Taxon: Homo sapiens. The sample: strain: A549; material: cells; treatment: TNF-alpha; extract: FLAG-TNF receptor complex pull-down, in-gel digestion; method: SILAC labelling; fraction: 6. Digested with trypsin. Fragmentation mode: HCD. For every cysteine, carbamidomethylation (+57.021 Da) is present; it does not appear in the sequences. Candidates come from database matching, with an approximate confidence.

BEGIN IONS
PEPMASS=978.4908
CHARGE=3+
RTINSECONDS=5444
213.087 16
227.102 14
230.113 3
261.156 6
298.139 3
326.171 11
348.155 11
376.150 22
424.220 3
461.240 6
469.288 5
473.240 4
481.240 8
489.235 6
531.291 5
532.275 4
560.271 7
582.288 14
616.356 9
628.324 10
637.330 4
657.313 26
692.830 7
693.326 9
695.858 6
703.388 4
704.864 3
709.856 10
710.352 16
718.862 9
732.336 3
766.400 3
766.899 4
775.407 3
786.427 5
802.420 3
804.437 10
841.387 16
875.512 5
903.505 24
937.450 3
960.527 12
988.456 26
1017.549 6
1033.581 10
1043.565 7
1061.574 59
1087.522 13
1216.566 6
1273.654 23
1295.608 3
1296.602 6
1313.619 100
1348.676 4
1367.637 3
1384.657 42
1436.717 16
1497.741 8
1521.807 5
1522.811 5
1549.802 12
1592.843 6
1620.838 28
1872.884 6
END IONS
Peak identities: 213.087 internal-PD, 227.102 internal-PE, 230.113 internal-QT, 261.156 y2, 298.139 internal-APE, 326.171 internal-PEV, 376.150 internal-PDY, 424.220 y3, 469.288 b4, 473.240 internal-PEVF, 481.240 y4, 489.235 internal-PDYI, 531.291 b10^2+, 560.271 internal-PDYIA, 582.288 y5, 616.356 b5, 628.324 b12-H2O^2+, 637.330 b12^2+, 657.313 y11^2+, 692.830 y12^2+, 693.326 y6-NH3, 703.388 b6, 709.856 b13-H2O^2+, 710.352 y6, 718.862 b13^2+, 732.336 internal-PEVFMQ, 766.400 b14-H2O^2+, 766.899 b14-H2O^2+ isotope, 775.407 b14^2+, 786.427 b7-H2O, 804.437 b7, 841.387 y7, 875.512 a8, 903.505 b8, 960.527 b9, 988.456 y8, 1033.581 a10, 1043.565 b10-H2O, 1061.574 b10, 1087.522 y9, 1216.566 y10, 1273.654 b12, 1295.608 y11-H2O, 1296.602 y11-NH3, 1313.619 y11, 1367.637 y12-NH3, 1384.657 y12, 1436.717 b13, 1497.741 y13, 1521.807 a14, 1522.811 a14 isotope, 1549.802 b14, 1592.843 a15, 1620.838 b15, 1872.884 y16
Candidates:
#1 RQLAFSTVGTPDYIAPEVFMQTGYNK, probability 99%
PTMs: none
Calculated mass: 2932.4429 Da
Mass error: +2.6 ppm
Explained intensity: 94%
Protein match: Serine/threonine-protein kinase 38 (STK38, Q15208)
Location: 276-301
Organism: Homo sapiens
Measured neutral mass: 2932.451 Da
Order taken from the database: R1-A4, P11-D12, N25-K26